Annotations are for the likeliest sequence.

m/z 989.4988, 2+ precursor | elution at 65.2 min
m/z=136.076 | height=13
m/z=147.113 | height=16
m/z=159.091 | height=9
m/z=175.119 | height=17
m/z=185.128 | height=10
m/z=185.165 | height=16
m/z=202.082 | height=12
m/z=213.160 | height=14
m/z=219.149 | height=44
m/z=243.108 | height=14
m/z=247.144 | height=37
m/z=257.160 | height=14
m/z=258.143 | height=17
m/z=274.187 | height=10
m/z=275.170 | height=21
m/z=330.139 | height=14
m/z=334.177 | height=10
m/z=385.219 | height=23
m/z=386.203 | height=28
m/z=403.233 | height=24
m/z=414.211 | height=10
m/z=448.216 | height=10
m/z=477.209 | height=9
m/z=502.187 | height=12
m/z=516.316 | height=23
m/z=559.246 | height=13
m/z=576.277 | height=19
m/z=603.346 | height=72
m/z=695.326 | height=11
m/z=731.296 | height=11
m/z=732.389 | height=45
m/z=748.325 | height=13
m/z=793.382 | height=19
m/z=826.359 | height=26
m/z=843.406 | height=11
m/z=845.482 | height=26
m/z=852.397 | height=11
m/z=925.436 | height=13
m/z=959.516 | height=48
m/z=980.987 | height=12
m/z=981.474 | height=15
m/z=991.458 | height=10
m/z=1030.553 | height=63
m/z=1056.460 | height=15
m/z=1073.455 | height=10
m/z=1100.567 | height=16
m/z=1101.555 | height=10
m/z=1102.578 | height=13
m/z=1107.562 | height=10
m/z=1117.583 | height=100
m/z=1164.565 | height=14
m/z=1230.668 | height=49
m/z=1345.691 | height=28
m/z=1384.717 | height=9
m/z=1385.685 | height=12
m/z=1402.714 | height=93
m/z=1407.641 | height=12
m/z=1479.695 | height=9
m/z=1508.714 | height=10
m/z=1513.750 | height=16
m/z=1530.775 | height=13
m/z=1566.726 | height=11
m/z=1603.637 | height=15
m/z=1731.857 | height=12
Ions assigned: 147.113 = y1 +K | 275.170 = y2 +Q | 403.233 = y3 +Q | 516.316 = y4 +L | 603.346 = y5 +S | 732.389 = y6 +E | 959.516 = y8 +NL | 1030.553 = y9 +A | 1117.583 = y10 +S | 1230.668 = y11 +L | 1345.691 = y12 +D | 1402.714 = y13 +G | 1530.775 = y14 +Q | 1731.857 = y16 +SN | 247.144 = b2 +VF | 334.177 = b3 +S | 448.216 = b4 +N | 576.277 = b5 +Q | 748.325 = b7 +GD | 257.160 = y2-H2O | 258.143 = y2-NH3 | 385.219 = y3-H2O | 386.203 = y3-NH3 | 1100.567 = y10-NH3 | 1384.717 = y13-H2O | 1385.685 = y13-NH3 | 1513.750 = y14-NH3 | 559.246 = b5-NH3 | 731.296 = b7-NH3 | 843.406 = b8-H2O | 219.149 = a2 | 980.987 = p-NH3++ | 202.082 = internal-SN | 243.108 = internal-NQ | 330.139 = internal-SNQ | 477.209 = internal-FSNQ
Match: VFSNQGDLSANLESLQQK
Estimated confidence: secure, 99%
Calculated monoisotopic mass: 1976.9803 Da
Intensity explained: 72%
Bonds covered: 15 of 17
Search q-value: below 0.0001
Source protein: Leucine-rich PPR motif-containing protein, mitochondrial (A0A7M7LV84)
Observed mass: 1976.983 Da
Residues whose order the peaks leave open: V1-F2, N11-L12

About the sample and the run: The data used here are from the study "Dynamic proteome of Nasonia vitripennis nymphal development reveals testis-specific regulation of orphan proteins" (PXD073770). The sample was obtained from Nasonia vitripennis. Proteins were proteolysed with trypsin. Source instrument: Q Exactive HF.